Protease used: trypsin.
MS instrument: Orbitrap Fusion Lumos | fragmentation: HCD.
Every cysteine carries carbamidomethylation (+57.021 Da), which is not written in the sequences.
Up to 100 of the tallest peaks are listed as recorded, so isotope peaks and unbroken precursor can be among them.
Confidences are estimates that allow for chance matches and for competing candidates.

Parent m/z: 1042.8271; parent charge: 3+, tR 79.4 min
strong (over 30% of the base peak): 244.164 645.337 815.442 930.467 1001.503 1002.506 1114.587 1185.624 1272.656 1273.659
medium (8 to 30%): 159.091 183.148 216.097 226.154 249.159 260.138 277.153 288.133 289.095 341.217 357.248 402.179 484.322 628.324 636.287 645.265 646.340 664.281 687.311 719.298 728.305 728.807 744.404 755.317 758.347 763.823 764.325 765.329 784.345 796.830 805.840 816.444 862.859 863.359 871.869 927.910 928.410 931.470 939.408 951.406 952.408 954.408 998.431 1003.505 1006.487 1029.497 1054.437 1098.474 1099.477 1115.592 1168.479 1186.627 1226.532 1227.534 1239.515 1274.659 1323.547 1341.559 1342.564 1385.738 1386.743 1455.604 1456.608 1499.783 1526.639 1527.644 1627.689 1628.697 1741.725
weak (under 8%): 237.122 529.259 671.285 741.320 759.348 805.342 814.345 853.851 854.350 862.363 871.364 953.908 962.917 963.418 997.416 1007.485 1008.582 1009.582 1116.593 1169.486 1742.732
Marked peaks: 244.16 [y2 +PK], 357.25 [y3 +L], 645.34 [y5 +CQ], 744.40 [y6 +V], 815.44 [y7 +A], 930.47 [y8 +D], 1001.50 [y9 +A], 1114.59 [y10 +I], 1185.62 [y11 +A], 1272.66 [y12 +S], 1385.74 [y13 +I], 1499.78 [y14 +N], 288.13 [b2 +TW], 636.29 [b6], 951.41 [b8 +EW], 1098.47 [b9 +F], 1226.53 [b10 +Q], 1341.56 [b11 +D], 671.29 [b11(2+)], 1455.60 [b12 +N], 728.31 [b12(2+)], 1526.64 [b13 +A], 763.82 [b13(2+)], 1627.69 [b14 +T], 814.35 [b14(2+)], 1741.73 [b15 +N], 871.36 [b15(2+)], 927.91 [b16(2+) +I], 226.15 [y2-H2O], 628.32 [y12-NH3(2+)], 1006.49 [y19-NH3(2+)], 1323.55 [b11-H2O], 719.30 [b12-H2O(2+)], 805.34 [b14-H2O(2+)], 805.84 [b14-NH3(2+)], 862.36 [b15-H2O(2+)], 862.86 [b15-NH3(2+)], 962.92 [b17-NH3(2+)], 998.43 [b18-NH3(2+)], 260.14 [a2], 216.10 [TN internal], 289.10 [CQ internal], 402.18 [CQL internal], 159.09 [imm(W)], 646.34 [y5 iso1], 728.81 [b12(2+) iso1], 764.33 [b13(2+) iso1], 816.44 [y7 iso1], 863.36 [b15-NH3(2+) iso1], 871.87 [b15(2+) iso1], 928.41 [b16(2+) iso1], 931.47 [y8 iso1], 952.41 [b8 iso1], 963.42 [b17-NH3(2+) iso1], 1002.51 [y9 iso1], 1003.51 [y9 iso2], 1099.48 [b9 iso1], 1115.59 [y10 iso1], 1116.59 [y10 iso2], 1186.63 [y11 iso1], 1227.53 [b10 iso1], 1273.66 [y12 iso1], 1274.66 [y12 iso2], 1342.56 [b11 iso1], 1386.74 [y13 iso1], 1456.61 [b12 iso1], 1527.64 [b13 iso1], 1628.70 [b14 iso1], 1742.73 [b15 iso1]
First choice: TWGPGHEWFQDNATNISAIADAVCQLPK
Est. probability: 99%
Modified residues: only the fixed ones
Formula: C139H204N38O43S
Monoisotopic mass: 3125.4665 Da
Cleavages seen: 20 of 27
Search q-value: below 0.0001
Measured neutral mass: 3125.459 Da
Order not fixed by the main ion series: T1-W2, G3-H6, E7-W8, C24-Q25, P27-K28